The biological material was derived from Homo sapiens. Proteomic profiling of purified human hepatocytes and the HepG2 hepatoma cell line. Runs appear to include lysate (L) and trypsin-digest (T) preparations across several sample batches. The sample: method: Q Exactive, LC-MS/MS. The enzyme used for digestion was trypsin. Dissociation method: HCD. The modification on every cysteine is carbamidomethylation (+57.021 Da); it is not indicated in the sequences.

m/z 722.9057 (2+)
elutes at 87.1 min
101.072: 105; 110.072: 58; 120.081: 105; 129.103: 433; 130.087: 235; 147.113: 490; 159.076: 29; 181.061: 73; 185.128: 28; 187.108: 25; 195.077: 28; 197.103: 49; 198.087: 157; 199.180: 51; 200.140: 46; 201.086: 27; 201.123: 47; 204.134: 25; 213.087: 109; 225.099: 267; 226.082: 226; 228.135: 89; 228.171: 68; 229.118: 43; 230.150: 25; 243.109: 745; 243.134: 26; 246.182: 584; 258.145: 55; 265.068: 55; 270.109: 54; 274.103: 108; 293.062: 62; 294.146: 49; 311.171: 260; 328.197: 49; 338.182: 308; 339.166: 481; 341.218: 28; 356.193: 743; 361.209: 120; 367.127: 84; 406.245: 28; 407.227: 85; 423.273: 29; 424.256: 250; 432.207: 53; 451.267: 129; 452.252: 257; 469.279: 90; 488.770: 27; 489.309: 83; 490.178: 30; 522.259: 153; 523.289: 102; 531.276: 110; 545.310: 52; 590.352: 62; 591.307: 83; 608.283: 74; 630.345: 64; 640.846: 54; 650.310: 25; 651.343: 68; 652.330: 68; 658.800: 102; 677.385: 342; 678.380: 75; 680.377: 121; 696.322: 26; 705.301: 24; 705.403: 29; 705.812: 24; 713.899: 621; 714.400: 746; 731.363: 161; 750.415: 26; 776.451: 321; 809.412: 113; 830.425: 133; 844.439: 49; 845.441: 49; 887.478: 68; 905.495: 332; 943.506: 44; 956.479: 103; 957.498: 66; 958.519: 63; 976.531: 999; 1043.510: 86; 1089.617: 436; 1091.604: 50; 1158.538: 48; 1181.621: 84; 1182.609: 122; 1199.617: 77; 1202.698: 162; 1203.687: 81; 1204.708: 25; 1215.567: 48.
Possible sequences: {"QNLIAEVSTKDVK": "very high, 99%"}
Modified residues: none | Monoisotopic mass: 1443.7933 Da | Precursor error: +2.4 ppm | Bonds covered: 11 of 12 | Taxon: Homo sapiens | Order not fixed by the main ion series: Q1-N2
Fragment annotation:
a1 101.072
y1-H2O 129.103
y1-NH3 130.087
y1 147.113
int. IA 185.128
int. VS 187.108
int. NL-CO 200.140
int. AE 201.086
int. EV-CO 201.123
b2-H2O 225.099
b2-NH3 226.082
int. NL 228.135
y2-H2O 228.171
int. EV 229.118
int. TK 230.150
b2 243.109
y2 246.182
a3 328.197
b3-H2O 338.182
b3-NH3 339.166
int. NLI 341.218
b3 356.193
y3 361.209
int. STKD 432.207
b4-H2O 451.267
b4-NH3 452.252
b4 469.279
y9(2+) 488.770
y4 489.309
b5-NH3 523.289
y10(2+) 545.310
y5 590.352
b11-H2O(2+) 591.307
b12-H2O(2+) 640.846
b6-H2O 651.343
b6-NH3 652.330
y6 677.385
precursor-H2O(2+) 713.899
precursor-NH3(2+) 714.400
b7-H2O 750.415
y7 776.451
y8-H2O 887.478
y8 905.495
y9-H2O 958.519
y9 976.531
y10 1089.617
b11-H2O 1181.621
b11-NH3 1182.609
b11 1199.617
y11 1202.698